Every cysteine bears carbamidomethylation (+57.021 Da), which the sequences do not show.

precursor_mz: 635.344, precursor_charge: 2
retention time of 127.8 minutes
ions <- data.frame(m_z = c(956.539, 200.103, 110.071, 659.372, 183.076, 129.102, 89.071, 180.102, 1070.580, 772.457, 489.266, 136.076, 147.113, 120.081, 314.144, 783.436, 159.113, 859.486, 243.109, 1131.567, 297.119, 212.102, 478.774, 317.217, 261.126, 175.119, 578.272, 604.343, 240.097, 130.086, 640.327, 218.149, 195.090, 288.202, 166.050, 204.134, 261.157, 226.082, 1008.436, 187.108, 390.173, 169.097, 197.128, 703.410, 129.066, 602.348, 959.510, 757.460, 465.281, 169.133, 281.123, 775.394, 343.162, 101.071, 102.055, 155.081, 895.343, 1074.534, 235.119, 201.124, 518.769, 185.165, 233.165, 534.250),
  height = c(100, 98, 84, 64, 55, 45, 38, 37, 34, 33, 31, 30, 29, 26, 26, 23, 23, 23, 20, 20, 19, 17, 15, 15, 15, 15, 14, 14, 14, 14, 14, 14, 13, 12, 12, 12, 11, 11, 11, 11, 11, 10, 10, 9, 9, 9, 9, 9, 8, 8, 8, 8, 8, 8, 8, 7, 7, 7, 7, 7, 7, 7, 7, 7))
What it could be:
#1 AQNPSLGIGDVAK: near certain
Mods: none | Elemental formula: C54H92N16O19 | Monoisotopic mass: 1268.6725 Da | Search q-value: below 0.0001 | Taxon: Danio rerio
Annotated peaks: 147.113 is y1 | 218.149 is y2 | 317.217 is y3 | 489.266 is y5 | 602.348 is y6 | 659.372 is y7 | 772.457 is y8 | 859.486 is y9 | 956.539 is y10 | 478.774 is y10^2+ | 1070.580 is y11 | 200.103 is b2 | 314.144 is b3 | 129.102 is y1-H2O | 130.086 is y1-NH3 | 201.124 is y2-NH3 | 183.076 is b2-NH3 | 297.119 is b3-NH3 | 212.102 is int(NP) | 243.109 is int(QN) | 343.162 is int(GIGD) | 101.071 is imm Q

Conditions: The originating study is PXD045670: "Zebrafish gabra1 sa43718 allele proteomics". This one is from Danio rerio. Conditions of this sample: material: whole brain homogenate. Protease for the digest: trypsin. The instrument was Q Exactive.